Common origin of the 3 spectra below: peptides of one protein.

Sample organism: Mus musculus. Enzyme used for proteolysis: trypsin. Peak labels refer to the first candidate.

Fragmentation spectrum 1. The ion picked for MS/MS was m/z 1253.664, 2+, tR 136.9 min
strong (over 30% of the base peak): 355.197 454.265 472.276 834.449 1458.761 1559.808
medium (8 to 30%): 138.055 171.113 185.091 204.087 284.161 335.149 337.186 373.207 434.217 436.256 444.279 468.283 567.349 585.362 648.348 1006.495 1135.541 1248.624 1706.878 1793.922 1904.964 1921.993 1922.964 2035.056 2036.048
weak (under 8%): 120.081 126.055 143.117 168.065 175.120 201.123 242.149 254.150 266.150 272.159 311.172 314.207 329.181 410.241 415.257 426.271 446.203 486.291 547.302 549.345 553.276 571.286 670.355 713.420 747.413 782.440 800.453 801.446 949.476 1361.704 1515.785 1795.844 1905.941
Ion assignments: 175.120 [y1+]; 335.149 [y2+]; 434.217 [y3+]; 547.302 [y4+]; 648.348 [y5+]; 747.413 [y6+]; 834.449 [y7+]; 949.476 [y8+]; 1006.495 [y9+]; 1135.541 [y10+]; 1248.624 [y11+]; 1361.704 [y12+]; 1458.761 [y13+]; 1559.808 [y14+]; 1706.878 [y15+]; 1793.922 [y16+]; 2035.056 [y18+]; 171.113 [b2+]; 272.159 [b3+]; 373.207 [b4+]; 472.276 [b5+]; 585.362 [b6+]; 713.420 [b7+]; 800.453 [b8+]; 1904.964 [y17-NH3+]; 254.150 [b3-H2O+]; 355.197 [b4-H2O+]; 454.265 [b5-H2O+]; 567.349 [b6-H2O+]; 782.440 [b8-H2O+]; 143.117 [a2+]; 444.279 [a5+]; 201.123 [VT internal]; 242.149 [IQ internal]; 311.172 [IQS-H2O internal]; 314.207 [TVI internal]; 329.181 [IQS internal]; 415.257 [TTVI internal]; 120.081 [immonium F]; 2036.048 [y18+ 13C]
Sequences that fit:
1) AVTTVIQSFTPILEGDSVTLVC(cam)R [almost certain, 99%]

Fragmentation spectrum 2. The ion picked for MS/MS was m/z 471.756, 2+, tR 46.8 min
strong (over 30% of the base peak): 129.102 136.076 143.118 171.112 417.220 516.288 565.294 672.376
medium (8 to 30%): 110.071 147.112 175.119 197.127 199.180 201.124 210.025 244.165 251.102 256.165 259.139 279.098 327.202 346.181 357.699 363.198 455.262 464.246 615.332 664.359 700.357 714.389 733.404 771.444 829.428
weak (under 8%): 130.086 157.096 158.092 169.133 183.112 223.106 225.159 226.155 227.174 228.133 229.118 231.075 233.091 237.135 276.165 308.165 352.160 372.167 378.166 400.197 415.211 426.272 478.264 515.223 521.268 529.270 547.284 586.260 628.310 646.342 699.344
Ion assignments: 147.112 [y1+]; 244.165 [y2+]; 478.264 [y4+]; 615.332 [y5+]; 308.165 [y5++]; 714.389 [y6+]; 357.699 [y6++]; 829.428 [y7+]; 415.211 [y7++]; 229.118 [b2+]; 628.310 [b5+]; 699.344 [b6+]; 129.102 [y1-H2O+]; 130.086 [y1-NH3+]; 226.155 [y2-H2O+]; 201.124 [a2+]; 352.160 [DVH internal]; 372.167 [HYA internal]; 400.197 [VHY internal]; 515.223 [DVHY internal]; 110.071 [immonium H]; 136.076 [immonium Y]
Sequences that fit:
1) LDVHYAPK [almost certain, 99%]
Probable second peptide in the scan: AVVGVVAGGGR (2+), giving 171.112 [b2+]; 175.119 [y1+]; 327.202 [b4+]; 346.181 [y4+]; 417.220 [y5+]; 426.272 [b5+]; 516.288 [y6+]; 672.376 [y8+]; 771.444 [y9+]

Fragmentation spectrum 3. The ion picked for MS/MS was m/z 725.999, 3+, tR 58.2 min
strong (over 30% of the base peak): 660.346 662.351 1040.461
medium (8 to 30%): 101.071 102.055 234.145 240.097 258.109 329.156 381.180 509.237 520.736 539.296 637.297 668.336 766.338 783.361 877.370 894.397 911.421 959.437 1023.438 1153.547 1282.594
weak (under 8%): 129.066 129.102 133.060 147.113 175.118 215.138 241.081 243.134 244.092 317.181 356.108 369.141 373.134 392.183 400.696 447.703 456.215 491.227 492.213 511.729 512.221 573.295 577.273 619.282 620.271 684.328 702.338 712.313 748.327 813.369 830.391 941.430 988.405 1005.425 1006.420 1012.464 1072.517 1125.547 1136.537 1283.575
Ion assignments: 147.113 [y1+]; 234.145 [y2+]; 381.180 [y3+]; 509.237 [y4+]; 637.297 [y5+]; 766.338 [y6+]; 894.397 [y7+]; 447.703 [y7++]; 1023.438 [y8+]; 512.221 [y8++]; 329.156 [b3+]; 539.296 [b5+]; 668.336 [b6+]; 783.361 [b7+]; 392.183 [b7++]; 911.421 [b8+]; 456.215 [b8++]; 1040.461 [b9+]; 520.736 [b9++]; 1153.547 [b10+]; 577.273 [b10++]; 1282.594 [b11+]; 129.102 [y1-H2O+]; 317.181 [y3-CH4SO+]; 491.227 [y4-H2O+]; 492.213 [y4-NH3+]; 573.295 [y5-CH4SO+]; 619.282 [y5-H2O+]; 620.271 [y5-NH3+]; 702.338 [y6-CH4SO+]; 748.327 [y6-H2O+]; 877.370 [y7-NH3+]; 959.437 [y8-CH4SO+]; 1005.425 [y8-H2O+]; 1006.420 [y8-NH3+]; 511.729 [b9-H2O++]; 1012.464 [a9+]; 1125.547 [a10+]; 215.138 [LE-CO internal]; 240.097 [QE-H2O internal]; 243.134 [LE internal]; 244.092 [DQ internal]; 258.109 [QE internal]; 373.134 [EDQ internal]; 712.313 [PLEDQE internal]; 101.071 [immonium Q]; 102.055 [immonium E]
Sequences that fit:
1) DGRPLEDQELEQEQQM(ox)SK [almost certain, 99%]

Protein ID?
B-cell receptor CD22 (Cd22, P35329).

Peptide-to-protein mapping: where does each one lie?
DGRPLEDQELEQEQQMSK (297-314), LDVHYAPK (434-441), AVTTVIQSFTPILEGDSVTLVCR (442-464).

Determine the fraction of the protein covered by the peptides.
Coverage 6% (49/868 residues).